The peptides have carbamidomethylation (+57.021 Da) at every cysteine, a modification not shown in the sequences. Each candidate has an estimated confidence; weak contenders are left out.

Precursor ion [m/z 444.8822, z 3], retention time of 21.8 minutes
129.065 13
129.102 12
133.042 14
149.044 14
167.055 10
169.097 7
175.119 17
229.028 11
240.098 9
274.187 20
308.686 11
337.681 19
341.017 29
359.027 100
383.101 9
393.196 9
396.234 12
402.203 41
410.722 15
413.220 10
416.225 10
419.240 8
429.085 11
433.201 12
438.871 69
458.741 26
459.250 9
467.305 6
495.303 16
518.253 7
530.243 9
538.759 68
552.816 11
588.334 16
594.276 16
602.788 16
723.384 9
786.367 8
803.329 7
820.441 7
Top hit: QQCIERDEVR (very strong, 99%)
Elemental formula: C52H89N19O20S
Error: -0.3 ppm
Bond coverage: 8 of 9
Protein match: Serine/threonine-protein kinase 32C (STK32C, Q86UX6)
Residues: 127-136
Residues whose order the peaks leave open: D7-E8
Labelled peaks: parent-H2O^3 = 438.871, y8^2 = 538.759, y6^2 = 402.203, y7^2 = 458.741, y2 = 274.187, y5^2 = 337.681, y1 = 175.119, y9-NH3^2 = 594.276, y9^2 = 602.788, Imm-C(cam) = 133.042, b2-NH3 = 240.098, y6-H2O^2 = 393.196, b4 = 530.243, y6-NH3 = 786.367, y4 = 518.253

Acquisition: The biological source of the sample is Homo sapiens. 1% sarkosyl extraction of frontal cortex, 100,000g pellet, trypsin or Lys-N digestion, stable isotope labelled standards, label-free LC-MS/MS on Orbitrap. Experimental condition: material: frontal cortex; clinical group: Alzheimer's disease. The sample was digested using trypsin. MS/MS on Orbitrap Eclipse, fragmentation by HCD.